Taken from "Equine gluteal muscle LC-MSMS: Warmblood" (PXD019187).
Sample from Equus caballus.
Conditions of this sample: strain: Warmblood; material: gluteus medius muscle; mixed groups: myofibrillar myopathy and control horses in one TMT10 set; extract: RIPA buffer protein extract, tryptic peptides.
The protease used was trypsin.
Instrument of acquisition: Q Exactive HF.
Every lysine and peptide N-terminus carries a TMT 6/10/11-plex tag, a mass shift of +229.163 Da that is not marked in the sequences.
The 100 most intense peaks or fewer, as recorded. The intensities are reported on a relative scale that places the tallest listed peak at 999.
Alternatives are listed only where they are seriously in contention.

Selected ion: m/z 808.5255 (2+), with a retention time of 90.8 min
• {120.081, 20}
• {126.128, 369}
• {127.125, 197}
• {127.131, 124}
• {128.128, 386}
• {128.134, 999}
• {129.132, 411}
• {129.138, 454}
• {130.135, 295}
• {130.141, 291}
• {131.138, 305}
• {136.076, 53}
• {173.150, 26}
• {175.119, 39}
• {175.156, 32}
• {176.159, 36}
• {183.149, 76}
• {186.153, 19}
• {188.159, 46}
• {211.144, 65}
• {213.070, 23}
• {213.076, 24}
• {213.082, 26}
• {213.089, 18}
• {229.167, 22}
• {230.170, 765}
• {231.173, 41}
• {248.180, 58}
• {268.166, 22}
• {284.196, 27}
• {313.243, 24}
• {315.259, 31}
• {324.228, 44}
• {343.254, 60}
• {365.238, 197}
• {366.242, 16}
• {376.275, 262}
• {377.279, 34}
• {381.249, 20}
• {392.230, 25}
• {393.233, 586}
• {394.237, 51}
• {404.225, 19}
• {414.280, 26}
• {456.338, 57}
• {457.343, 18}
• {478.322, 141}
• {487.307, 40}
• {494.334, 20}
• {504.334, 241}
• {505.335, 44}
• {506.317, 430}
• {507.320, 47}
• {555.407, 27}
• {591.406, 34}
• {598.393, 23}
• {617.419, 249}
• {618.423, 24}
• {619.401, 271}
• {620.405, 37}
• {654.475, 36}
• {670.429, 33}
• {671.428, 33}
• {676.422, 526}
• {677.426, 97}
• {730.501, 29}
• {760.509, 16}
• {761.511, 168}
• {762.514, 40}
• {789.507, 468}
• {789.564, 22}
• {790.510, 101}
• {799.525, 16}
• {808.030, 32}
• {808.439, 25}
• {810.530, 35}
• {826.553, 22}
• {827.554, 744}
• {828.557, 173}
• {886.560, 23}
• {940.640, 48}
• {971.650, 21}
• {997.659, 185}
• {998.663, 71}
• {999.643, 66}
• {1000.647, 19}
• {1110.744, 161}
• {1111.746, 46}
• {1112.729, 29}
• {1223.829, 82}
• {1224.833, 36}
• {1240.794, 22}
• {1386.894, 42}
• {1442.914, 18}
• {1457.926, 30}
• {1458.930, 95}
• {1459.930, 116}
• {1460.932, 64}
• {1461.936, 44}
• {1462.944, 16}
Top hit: YILGLPILQK [99%]
Mods: only the fixed ones
Theoretical neutral mass: 1615.0478 Da
Mass error: -7.0 ppm
Explained intensity: 89%
Protein match: Nicotinamide-nucleotide adenylyltransferase (NMNAT3, F6WRJ5)
Organism: Equus caballus
Precursor neutral mass: 1615.036 Da
Labelled peaks:
376.275,y1
504.334,y2
617.419,y3
730.501,y4
827.554,y5
414.280,y5^2
940.640,y6
997.659,y7
1110.744,y8
1223.829,y9
393.233,b1
506.317,b2
619.401,b3
676.422,b4
789.507,b5
886.560,b6
999.643,b7
1112.729,b8
1240.794,b9
487.307,y2-NH3
810.530,y5-NH3
365.238,a1
478.322,a2
591.406,a3
761.511,a5
971.650,a7
799.525,prec-H2O^2
183.149,LP-CO internal
211.144,LP internal
268.166,GLP internal
284.196,ILG internal
324.228,LPI internal
381.249,LGLP internal
136.076,immonium Y
230.170,whole tag
126.128,reporter ion
127.125,reporter ion
127.131,reporter ion
128.128,reporter ion
128.134,reporter ion
129.132,reporter ion
129.138,reporter ion
130.135,reporter ion
130.141,reporter ion
131.138,reporter ion
231.173,whole tag M+1
366.242,a1 M+1
377.279,y1 M+1
394.237,b1 M+1
505.335,y2 M+1
507.320,b2 M+1
618.423,y3 M+1
620.405,b3 M+1
677.426,b4 M+1
762.514,a5 M+1
790.510,b5 M+1
828.557,y5 M+1
998.663,y7 M+1
1000.647,b7 M+1
1111.746,y8 M+1
1224.833,y9 M+1